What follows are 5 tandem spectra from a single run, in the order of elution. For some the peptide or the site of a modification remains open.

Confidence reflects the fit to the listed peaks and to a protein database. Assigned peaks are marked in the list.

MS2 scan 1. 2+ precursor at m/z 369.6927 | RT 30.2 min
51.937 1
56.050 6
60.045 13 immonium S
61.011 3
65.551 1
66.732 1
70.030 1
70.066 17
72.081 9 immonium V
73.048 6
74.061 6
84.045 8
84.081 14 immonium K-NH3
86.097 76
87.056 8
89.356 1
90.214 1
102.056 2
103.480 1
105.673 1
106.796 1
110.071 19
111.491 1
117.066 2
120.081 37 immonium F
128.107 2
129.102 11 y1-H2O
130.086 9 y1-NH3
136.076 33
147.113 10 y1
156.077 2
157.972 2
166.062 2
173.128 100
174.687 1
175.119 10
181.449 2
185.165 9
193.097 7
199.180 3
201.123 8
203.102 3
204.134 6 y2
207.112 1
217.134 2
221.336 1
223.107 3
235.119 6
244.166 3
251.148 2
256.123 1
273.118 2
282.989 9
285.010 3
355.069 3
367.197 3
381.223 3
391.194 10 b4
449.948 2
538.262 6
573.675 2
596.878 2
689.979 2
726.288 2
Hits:
1. VFGSSGGK | 0.30
Observed mass: 737.371 Da

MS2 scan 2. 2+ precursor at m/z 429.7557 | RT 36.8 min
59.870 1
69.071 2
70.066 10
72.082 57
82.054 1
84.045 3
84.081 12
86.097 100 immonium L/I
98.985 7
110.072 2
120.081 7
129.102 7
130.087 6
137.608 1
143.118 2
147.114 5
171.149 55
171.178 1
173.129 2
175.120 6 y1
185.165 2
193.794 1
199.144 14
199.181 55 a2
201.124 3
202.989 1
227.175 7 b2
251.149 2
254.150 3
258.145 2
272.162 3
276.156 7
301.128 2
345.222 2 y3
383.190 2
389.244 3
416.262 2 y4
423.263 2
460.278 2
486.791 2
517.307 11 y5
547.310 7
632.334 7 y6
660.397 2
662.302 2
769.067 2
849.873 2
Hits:
1. LIDTAGIR | 0.70
Observed mass: 857.497 Da

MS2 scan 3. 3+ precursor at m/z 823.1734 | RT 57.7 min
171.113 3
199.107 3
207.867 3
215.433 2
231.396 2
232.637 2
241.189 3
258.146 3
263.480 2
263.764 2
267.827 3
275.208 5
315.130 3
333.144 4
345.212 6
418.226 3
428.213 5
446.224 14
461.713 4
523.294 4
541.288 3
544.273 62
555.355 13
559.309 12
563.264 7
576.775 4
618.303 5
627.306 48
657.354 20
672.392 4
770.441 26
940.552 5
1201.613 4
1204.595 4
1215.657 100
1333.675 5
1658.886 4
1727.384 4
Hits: unidentified
Observed mass: 2466.498 Da

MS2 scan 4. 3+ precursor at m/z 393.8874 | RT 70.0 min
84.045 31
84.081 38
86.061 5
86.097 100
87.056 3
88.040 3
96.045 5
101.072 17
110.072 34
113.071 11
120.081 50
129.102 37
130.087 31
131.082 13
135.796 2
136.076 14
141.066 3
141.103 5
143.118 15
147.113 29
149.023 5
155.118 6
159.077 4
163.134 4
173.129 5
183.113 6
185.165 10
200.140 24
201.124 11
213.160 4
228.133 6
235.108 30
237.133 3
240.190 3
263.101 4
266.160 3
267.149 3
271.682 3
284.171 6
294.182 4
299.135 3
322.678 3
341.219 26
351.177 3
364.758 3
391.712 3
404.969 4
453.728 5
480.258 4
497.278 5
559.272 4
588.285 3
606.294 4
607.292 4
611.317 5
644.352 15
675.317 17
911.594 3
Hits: none found
Observed mass: 1178.640 Da

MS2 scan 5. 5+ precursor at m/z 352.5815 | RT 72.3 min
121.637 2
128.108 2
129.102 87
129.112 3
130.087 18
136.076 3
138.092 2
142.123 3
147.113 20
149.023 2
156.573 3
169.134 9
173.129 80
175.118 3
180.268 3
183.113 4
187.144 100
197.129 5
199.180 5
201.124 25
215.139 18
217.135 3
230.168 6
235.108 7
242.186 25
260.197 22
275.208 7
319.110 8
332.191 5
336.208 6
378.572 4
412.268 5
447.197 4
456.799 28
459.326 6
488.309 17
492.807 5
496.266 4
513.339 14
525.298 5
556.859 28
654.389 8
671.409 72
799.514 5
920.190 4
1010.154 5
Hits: no peptide assigned
Observed mass: 1757.871 Da

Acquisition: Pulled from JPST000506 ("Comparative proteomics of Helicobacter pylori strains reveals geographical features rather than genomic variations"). Experimental condition: organism: Helicobacter pylori. Digestion of the proteins employed trypsin.